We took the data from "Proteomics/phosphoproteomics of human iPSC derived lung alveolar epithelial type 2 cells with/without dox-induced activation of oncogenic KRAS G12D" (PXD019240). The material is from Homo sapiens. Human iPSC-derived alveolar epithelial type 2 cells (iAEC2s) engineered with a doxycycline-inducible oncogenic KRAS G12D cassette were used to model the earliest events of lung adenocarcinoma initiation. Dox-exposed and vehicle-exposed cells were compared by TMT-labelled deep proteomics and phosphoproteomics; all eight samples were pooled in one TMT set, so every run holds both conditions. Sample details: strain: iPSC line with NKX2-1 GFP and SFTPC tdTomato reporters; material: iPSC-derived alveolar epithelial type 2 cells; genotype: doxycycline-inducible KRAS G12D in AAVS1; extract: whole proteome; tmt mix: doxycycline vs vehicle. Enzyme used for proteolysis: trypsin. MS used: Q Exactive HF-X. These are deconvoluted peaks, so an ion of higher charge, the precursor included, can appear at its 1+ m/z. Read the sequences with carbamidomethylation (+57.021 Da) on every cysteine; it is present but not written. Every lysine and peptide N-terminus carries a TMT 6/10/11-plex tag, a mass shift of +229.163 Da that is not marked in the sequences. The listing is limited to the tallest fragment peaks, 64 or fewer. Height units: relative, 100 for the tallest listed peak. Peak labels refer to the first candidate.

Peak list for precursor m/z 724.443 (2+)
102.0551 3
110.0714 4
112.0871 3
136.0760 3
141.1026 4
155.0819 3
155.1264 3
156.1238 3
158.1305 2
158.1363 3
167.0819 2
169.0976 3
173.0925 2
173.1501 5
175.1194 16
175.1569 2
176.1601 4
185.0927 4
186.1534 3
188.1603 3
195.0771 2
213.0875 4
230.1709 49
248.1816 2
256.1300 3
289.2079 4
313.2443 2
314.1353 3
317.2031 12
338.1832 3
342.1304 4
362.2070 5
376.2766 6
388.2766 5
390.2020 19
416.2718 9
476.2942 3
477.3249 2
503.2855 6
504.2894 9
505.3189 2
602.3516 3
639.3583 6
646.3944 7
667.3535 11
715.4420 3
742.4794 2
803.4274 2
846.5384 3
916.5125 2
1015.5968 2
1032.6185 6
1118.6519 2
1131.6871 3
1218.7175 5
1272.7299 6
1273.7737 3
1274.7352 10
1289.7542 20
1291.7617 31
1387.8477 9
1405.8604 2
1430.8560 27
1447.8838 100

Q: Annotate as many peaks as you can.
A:
175.1194 y1 +R
846.5384 y5
1032.6185 y6 +W
1131.6871 y7 +V
317.2031 b1 +S
416.2718 b2 +V
602.3516 b3 +W
803.4274 b5 +SN
916.5125 b6 +L
1273.7737 b7 +K
742.4794 y4-NH3
1015.5968 y6-NH3
289.2079 a1
388.2766 a2
715.4420 precursor-H2O²⁺
1447.8838 precursor
112.0871 Imm-R-NH3
230.1709 intact tag

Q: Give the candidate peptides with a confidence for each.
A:
1) SVWSNLKR 99%

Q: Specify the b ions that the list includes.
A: b1, b2, b3, b5, b6 and b7.